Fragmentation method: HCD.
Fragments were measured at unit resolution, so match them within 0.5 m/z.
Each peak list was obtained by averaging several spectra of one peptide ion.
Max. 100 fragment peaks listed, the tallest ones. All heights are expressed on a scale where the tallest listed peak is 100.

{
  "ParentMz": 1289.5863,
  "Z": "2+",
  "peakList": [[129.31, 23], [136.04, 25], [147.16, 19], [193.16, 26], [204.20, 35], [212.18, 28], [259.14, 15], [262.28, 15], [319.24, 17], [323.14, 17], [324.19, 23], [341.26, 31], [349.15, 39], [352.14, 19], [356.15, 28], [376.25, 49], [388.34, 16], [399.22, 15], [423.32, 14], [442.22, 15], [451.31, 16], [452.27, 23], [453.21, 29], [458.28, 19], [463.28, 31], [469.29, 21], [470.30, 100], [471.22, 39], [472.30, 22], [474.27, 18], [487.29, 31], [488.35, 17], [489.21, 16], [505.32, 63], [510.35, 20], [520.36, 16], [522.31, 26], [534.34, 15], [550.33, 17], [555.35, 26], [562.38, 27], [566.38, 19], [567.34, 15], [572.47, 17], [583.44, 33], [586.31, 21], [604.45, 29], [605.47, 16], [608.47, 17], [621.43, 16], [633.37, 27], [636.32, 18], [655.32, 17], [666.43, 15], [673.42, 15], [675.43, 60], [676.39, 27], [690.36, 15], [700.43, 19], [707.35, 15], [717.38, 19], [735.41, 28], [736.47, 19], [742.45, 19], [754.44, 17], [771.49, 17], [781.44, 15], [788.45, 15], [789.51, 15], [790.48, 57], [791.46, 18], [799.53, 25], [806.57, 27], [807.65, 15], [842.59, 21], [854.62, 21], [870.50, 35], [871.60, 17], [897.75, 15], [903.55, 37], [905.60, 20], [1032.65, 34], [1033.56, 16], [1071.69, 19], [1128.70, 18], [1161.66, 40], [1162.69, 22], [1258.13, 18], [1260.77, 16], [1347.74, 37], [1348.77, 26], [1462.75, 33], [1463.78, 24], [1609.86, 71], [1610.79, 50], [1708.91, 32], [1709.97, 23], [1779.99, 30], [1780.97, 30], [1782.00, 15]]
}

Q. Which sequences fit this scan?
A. GYQFGM[Oxidation]VAVFDSVEELDAVEGDGK (secure)

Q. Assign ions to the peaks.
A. 1609.86: y15, 505.32: y5, 675.43: y7, 790.48: y8, 1610.79: y15 iso1, 376.25: y4, 1161.66: y11, 349.15: b3, 903.55: y9, 1347.74: y13, 204.20: y2, 870.50: b8, 1032.65: y10, 1462.75: y14, 1708.91: y16, 487.29: y5-H2O, 1780.97: y17 iso1, 1779.99: y17, 604.45: y6, 676.39: y7 iso1, 1348.77: y13 iso1, 193.16: a2, 799.53: b7, 136.04: Y immonium, 1463.78: y14 iso1, 1709.97: y16 iso1, 129.31: y1-H2O, 1162.69: y11 iso1, 700.43: b6, 147.16: y1, 791.46: y8 iso1, 771.49: a7, 319.24: y3, 871.60: b8 iso1, 1033.56: y10 iso1, 1260.77: y12, 781.44: b7-H2O

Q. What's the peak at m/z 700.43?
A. The signal at m/z 700.43 corresponds to b6, namely the first 6 residues (GYQFGM), charge 1+.

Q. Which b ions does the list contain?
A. b3, b6, b7 and b8.

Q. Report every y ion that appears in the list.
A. y1, y2, y3, y4, y5, y6, y7, y8, y9, y10, y11, y12, y13, y14, y15, y16 and y17.